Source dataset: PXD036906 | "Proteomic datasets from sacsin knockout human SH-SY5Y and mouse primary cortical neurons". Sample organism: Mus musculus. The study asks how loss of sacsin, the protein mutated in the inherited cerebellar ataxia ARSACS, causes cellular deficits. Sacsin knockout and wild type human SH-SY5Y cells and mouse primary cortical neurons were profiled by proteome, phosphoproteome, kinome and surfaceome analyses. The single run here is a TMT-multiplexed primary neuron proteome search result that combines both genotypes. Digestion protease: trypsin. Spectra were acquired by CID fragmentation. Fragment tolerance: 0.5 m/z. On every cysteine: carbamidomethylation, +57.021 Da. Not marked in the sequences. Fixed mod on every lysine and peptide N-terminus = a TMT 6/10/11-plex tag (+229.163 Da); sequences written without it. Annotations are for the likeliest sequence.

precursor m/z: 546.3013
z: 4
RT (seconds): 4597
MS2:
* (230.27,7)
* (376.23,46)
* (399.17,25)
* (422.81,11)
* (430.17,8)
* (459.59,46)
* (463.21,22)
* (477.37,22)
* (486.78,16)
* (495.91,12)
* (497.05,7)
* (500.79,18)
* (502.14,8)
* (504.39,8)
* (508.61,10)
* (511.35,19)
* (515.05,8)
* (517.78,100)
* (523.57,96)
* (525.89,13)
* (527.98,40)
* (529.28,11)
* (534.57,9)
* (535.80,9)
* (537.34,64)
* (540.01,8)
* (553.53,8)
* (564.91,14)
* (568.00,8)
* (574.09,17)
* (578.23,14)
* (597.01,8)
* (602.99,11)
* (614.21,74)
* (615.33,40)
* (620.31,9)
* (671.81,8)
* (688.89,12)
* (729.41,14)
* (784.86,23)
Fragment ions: y1 +K (376.23) | y2 +S (463.21) | y3 +D (578.23) | y6 2+ +QM(ox)F (500.79) | y7 2+ +Q (564.91) | y9 2+ +LT (671.81) | y11 2+ +PE (784.86) | b3 +ALT (515.05) | b4 +V (614.21) | b7 2+ +PEL (477.37) | b8 2+ +T (527.98) | b11 2+ +QQM(ox) (729.41)
Assignment: ALTVPELTQQM(ox)FDSK
Certainty: very high, 99%
Not ruled out: nothing close
PTMs: oxidation on M11 | Formula: C91[13C]8H162N20[15N]2O30S | Theoretical neutral mass: 2181.1757 Da | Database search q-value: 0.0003 | Measured neutral mass: 2181.176 Da